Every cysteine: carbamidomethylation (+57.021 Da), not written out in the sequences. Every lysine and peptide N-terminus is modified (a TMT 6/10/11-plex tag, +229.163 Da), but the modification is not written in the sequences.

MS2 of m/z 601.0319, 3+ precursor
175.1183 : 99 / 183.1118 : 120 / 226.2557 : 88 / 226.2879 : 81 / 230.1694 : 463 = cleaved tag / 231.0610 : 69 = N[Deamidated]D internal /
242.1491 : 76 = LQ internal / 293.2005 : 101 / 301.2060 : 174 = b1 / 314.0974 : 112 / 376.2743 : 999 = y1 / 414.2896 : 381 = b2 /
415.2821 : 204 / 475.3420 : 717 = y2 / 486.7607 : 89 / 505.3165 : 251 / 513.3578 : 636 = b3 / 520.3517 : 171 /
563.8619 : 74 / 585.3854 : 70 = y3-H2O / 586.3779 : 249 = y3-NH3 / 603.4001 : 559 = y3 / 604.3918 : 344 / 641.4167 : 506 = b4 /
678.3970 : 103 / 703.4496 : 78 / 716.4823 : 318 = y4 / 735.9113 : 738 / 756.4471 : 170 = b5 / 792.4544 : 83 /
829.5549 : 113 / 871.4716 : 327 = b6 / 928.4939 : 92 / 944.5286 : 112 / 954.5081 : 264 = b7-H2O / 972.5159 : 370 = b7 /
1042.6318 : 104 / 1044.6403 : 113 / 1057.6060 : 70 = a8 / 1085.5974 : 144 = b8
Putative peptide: ALVQN[Deamidated]DTLLQVK - 0.99
Formula: C75[13C]8H143N17[15N]2O24
Mass error: -1.3 ppm
Explained intensity: 67%
Bonds covered: 11 of 11
From protein: Histone H1.10 (H1-10, Q92522)
Protein positions: 95-106

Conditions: This sample is of Homo sapiens origin. Experimental condition: strain: SaOS-2; material: osteosarcoma cells; tmt mix: MST4 overexpression and empty vector control, three replicates each. Proteins were digested with trypsin. For these measurements the instrument was Orbitrap Fusion and fragmentation was done by HCD.